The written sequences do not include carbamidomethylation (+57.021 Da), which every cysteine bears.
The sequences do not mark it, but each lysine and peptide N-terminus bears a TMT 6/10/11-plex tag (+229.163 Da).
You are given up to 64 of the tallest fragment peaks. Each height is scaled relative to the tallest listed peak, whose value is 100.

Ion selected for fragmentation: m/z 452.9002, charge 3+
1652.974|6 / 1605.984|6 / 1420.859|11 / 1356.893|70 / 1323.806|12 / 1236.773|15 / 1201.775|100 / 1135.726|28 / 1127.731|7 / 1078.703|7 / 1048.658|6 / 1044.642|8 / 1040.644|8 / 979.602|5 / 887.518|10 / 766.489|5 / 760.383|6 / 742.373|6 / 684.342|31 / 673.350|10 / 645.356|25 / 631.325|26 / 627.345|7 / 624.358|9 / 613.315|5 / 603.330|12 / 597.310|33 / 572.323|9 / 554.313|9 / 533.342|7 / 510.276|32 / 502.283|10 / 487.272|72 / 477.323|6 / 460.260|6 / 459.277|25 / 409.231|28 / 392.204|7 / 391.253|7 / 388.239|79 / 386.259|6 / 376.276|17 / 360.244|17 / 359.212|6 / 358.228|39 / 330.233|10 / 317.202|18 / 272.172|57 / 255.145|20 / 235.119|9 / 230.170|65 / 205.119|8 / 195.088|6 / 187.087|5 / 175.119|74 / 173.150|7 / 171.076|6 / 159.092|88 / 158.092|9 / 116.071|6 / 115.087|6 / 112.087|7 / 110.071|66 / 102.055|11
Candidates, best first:
1) QEWSSTHPR | 0.99
Calculated mass: 1355.6785 Da
Precursor error: +0.2 ppm
Intensity explained: 55%
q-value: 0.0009
Source protein: Cornulin (CRNN, Q9UBG3)
Position in protein: 415-423
Taxon: Homo sapiens
Precursor neutral mass: 1355.679 Da
Peak annotations:
m/z 175.119: y1+
m/z 272.172: y2+
m/z 409.231: y3+
m/z 205.119: y3++
m/z 510.276: y4+
m/z 597.310: y5+
m/z 684.342: y6+
m/z 358.228: b1+
m/z 487.272: b2+
m/z 673.350: b3+
m/z 760.383: b4+
m/z 158.092: y1-NH3+
m/z 255.145: y2-NH3+
m/z 392.204: y3-NH3+
m/z 742.373: b4-H2O+
m/z 330.233: a1+
m/z 459.277: a2+
m/z 645.356: a3+
m/z 235.119: int(HP)
m/z 102.055: immonium E
m/z 110.071: immonium H
m/z 112.087: immonium R-NH3
m/z 159.092: immonium W
m/z 230.170: whole tag

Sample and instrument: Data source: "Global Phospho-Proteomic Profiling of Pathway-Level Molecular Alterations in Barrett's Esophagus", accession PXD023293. Derived from Homo sapiens. Digested with trypsin. Analysis was carried out on Q Exactive HF-X. Fragment peaks have been charge-reduced to 1+ wherever their charge could be determined.